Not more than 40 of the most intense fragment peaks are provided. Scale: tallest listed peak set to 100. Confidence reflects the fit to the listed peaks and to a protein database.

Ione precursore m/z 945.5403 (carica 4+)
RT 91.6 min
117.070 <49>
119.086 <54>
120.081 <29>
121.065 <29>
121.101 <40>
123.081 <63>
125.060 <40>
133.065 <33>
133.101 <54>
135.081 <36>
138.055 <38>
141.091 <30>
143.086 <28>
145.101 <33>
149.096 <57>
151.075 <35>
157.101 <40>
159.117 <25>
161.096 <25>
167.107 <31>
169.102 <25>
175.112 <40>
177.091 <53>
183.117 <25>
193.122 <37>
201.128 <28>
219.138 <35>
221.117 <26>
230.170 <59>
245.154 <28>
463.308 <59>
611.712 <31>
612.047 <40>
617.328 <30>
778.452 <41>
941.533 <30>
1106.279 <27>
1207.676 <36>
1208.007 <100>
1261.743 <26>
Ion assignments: 463.308 y2, 778.452 y5, 611.712 y12 3+, 617.328 b3, 1106.279 b25 3+, 120.081 imm(F), 230.170 whole tag, 612.047 y12 3+ iso1
Shortlist:
* (+229.16)-QMQLENVSVALEFLDRESIK(+229.16)LVSIDSK(+229.16): 60%
* none of these: 40%
Measured neutral mass: 3778.132 Da

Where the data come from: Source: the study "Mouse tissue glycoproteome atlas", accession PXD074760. Organism: Mus musculus. The sample: strain: C57BL/6N; material: small intestine; extract: glycopeptide enriched (ZIC-HILIC); sex: 5 male and 5 female mice plus pooled reference in one TMT set. Protease for the digest: trypsin. Fragmentation was carried out by HCD, with Orbitrap Exploris 240 as the instrument.